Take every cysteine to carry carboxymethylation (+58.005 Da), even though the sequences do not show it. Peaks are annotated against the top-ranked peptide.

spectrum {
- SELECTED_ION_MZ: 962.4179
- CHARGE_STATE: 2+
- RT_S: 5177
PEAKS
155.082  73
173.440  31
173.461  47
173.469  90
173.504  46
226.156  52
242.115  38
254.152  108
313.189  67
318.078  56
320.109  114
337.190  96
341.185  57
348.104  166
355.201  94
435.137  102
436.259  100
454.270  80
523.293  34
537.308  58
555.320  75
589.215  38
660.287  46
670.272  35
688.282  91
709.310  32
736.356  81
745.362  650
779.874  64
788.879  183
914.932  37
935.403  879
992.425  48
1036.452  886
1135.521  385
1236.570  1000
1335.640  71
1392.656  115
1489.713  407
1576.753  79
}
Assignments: 709.310 [y(5)]; 935.403 [y(7)]; 1036.452 [y(8)]; 1135.521 [y(9)]; 1236.570 [y(10)]; 1335.640 [y(11)]; 1392.656 [y(12)]; 1489.713 [y(13)]; 745.362 [y(13)++]; 1576.753 [y(14)]; 788.879 [y(14)++]; 348.104 [b(2)]; 435.137 [b(3)]; 589.215 [b(5)]; 688.282 [b(6)]; 736.356 [y(13)-H2O++]; 779.874 [y(14)-H2O++]; 670.272 [b(6)-H2O]; 320.109 [a(2)]; 660.287 [a(6)]; 155.082 [internal PG]; 242.115 [internal SPG]; 254.152 [internal PGV]; 341.185 [internal SPGV]; 355.201 [internal PGVT]; 454.270 [internal PGVTV]; 555.320 [internal PGVTVT]
Leading candidate: CWSPGVTVTPEM(diox)CPIR
Assignment confidence: 0.90
Mods: dioxidation on M12
Chemical formula: C81H126N20O28S3
Calculated monoisotopic mass: 1922.8213 Da
Error: -0.0 ppm
Share of listed intensity explained: 89%
Bonds covered: 9 of 15

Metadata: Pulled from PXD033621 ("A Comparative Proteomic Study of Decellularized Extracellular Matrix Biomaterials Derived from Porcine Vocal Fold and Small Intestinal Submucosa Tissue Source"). The specimen is from Sus scrofa. Experimental condition: material: small intestinal submucosa; treatment: decellularized (commercial). Protease for the digest: trypsin. What were the spectra measured on? Orbitrap Fusion.